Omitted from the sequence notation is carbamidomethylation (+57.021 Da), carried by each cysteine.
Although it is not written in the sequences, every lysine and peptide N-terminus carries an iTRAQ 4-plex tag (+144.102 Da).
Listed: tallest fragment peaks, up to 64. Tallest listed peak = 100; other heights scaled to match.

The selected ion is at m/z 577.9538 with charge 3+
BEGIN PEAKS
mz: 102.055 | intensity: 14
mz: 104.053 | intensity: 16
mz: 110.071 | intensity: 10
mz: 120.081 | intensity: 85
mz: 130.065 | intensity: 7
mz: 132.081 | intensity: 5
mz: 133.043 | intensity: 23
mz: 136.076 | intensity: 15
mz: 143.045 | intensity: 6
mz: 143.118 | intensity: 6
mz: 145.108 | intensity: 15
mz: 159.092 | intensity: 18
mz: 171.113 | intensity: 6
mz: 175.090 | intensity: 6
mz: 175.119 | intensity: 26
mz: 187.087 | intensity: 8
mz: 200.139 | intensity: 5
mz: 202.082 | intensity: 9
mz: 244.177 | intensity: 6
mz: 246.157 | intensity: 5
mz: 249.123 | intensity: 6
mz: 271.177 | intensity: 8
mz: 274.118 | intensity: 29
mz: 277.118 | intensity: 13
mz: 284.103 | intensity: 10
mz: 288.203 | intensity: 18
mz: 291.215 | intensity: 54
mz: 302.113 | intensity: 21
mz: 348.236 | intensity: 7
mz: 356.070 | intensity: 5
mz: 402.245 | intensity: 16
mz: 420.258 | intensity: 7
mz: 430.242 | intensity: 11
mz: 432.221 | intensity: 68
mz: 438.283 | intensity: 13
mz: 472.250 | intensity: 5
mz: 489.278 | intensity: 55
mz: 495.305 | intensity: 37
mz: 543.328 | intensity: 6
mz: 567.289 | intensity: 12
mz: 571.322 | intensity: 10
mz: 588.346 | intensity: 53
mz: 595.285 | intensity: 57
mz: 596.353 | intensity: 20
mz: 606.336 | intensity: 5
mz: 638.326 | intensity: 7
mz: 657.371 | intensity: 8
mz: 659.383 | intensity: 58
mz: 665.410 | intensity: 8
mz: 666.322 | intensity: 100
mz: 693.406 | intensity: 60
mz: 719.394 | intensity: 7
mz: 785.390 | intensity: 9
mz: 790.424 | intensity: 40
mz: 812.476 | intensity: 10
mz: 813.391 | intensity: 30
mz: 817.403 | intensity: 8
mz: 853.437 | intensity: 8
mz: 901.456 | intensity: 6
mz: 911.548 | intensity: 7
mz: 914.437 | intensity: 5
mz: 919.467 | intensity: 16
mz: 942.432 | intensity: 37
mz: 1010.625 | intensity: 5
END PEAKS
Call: TADYAFEMAVSNIR - confident
Formula: C73[13C]3H118N19[15N]O24S
Mass error: -1.4 ppm
Backbone bonds with an ion: 12 of 13
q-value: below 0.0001
Protein match: Hydroxyacid-oxoacid transhydrogenase, mitochondrial (Adhfe1, Q8R0N6)
Taxon: Mus musculus
Neutral mass: 1730.840 Da
Order not shown by the fragments: A2-D3
Fragment matches: immonium E (102.055) | immonium M (104.053) | immonium F (120.081) | immonium Y (136.076) | int AV-CO (143.118) | whole tag (145.108) | int AV (171.113) | y(1)+ (175.119) | int SN (202.082) | b(1)+ (246.157) | int FE-CO (249.123) | y(2)-NH3+ (271.177) | int FE (277.118) | y(2)+ (288.203) | y(3)+ (402.245) | b(3)+ (432.221) | y(4)-NH3+ (472.250) | y(4)+ (489.278) | a(4)+ (567.289) | y(5)-NH3+ (571.322) | y(5)+ (588.346) | b(4)+ (595.285) | a(5)+ (638.326) | y(6)+ (659.383) | b(5)+ (666.322) | a(6)+ (785.390) | y(7)+ (790.424) | b(6)+ (813.391) | y(8)-H2O+ (901.456) | a(7)+ (914.437) | y(8)+ (919.467) | b(7)+ (942.432)

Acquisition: The sample was obtained from Mus musculus. Cleavage enzyme: trypsin. Analysis was carried out on Q Exactive.